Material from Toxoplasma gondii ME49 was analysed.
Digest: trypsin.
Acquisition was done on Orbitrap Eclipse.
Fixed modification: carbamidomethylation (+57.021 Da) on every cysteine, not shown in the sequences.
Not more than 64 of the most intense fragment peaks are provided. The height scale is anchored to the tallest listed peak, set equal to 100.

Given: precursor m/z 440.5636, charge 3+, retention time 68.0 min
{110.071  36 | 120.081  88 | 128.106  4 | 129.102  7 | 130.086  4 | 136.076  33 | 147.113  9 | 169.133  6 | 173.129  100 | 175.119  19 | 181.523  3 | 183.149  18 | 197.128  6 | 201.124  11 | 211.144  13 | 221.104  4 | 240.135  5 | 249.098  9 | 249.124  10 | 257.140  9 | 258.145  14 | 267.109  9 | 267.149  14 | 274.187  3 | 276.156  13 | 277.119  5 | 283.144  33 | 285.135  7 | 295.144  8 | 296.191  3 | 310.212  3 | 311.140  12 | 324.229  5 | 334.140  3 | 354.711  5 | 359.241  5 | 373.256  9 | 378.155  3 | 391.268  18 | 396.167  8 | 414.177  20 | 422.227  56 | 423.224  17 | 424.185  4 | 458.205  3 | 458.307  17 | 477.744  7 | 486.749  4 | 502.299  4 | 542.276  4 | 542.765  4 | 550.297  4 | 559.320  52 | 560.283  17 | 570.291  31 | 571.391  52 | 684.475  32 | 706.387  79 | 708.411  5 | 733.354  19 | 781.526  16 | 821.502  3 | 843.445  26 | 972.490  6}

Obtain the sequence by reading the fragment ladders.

The precursor sits at m/z 440.5636 with charge 3+, so the neutral mass is 1318.669 Da.

y series | from C-terminus | start H2O + H+ (19.018):
y1 175.119: +156.101 = R
y2 274.187: +99.068 = V
y3 373.256: +99.069 = V
y4 502.299: +129.043 = E
y5 559.320: +57.021 = G
y6 706.387: +147.067 = F
y7 843.445: +137.058 = H
y8 972.490: +129.045 = E
Last y -> MH+ (whole peptide): 347.19 = an unresolved gap

So far the sequence reads [gap 347.19]EHFGEVVR, with masses in place of the unread parts.

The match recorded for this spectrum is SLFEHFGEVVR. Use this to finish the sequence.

347.19: SLF, 347.185 by calculation
The peptide's calculated mass is 1318.667 Da.

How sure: 99%
Annotated peaks:
Imm-H 110.071
Imm-F 120.081
a2 173.129
y1 175.119
b2 201.124
int(EH-H2O) 249.098
int(FE-CO) 249.124
int(HF-CO) 257.140
int(EH) 267.109
y2 274.187
int(FE) 277.119
int(HF) 285.135
int(FGE) 334.140
y3 373.256
int(FEH-H2O) 396.167
int(FEH) 414.177
y7²⁺ 422.227
y8-H2O²⁺ 477.744
y8²⁺ 486.749
y4 502.299
y5 559.320
y9²⁺ 560.283
y6 706.387
y7 843.445
y8 972.490
Further peaks fit a co-eluting peptide: VPLLVIAR, charge 2, m/z 440.80; its peaks: b2 197.128, b3 310.212, y3 359.241, y4 458.307, y5 571.391, y6 684.475, y7 781.526